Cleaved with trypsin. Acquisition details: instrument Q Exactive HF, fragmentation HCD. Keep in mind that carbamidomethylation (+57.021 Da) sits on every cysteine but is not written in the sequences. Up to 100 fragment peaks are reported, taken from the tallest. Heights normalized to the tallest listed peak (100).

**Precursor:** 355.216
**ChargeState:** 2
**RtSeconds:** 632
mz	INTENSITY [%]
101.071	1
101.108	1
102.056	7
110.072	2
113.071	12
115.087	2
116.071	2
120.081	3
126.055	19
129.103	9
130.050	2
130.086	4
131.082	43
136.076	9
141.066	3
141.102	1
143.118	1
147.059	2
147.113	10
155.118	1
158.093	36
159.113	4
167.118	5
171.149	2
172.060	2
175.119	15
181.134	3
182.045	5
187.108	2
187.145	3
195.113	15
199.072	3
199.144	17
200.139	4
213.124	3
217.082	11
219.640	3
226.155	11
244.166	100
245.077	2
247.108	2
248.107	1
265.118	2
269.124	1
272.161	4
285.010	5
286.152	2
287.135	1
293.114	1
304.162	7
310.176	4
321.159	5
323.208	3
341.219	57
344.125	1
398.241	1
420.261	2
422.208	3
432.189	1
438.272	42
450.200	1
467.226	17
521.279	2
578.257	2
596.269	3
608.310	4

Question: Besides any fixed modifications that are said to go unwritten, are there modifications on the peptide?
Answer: No reportable modification.

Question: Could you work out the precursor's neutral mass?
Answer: The expression (m/z − 1.00728) × 2 evaluates to 708.417 Da.

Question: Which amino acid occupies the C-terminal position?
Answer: Lysine (K).

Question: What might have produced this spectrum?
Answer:
1. GTLPPPK: 0.85
2. other: 0.15

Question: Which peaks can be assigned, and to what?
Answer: [(147.113, "y1"), (244.166, "y2"), (341.219, "y3"), (438.272, "y4"), (219.640, "y4++"), (272.161, "b3"), (129.103, "y1-H2O"), (130.086, "y1-NH3"), (226.155, "y2-H2O"), (323.208, "y3-H2O"), (420.261, "y4-H2O"), (141.066, "b2-H2O"), (131.082, "a2"), (167.118, "int PP-CO"), (195.113, "int PP"), (101.108, "imm(K)")]

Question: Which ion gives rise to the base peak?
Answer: m/z: 244.166 | Ion: y2 | Description: the last 2 residues (PK), charge 1+

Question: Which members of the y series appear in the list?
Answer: y1, y2, y3 and y4.

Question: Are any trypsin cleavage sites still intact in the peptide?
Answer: There are none.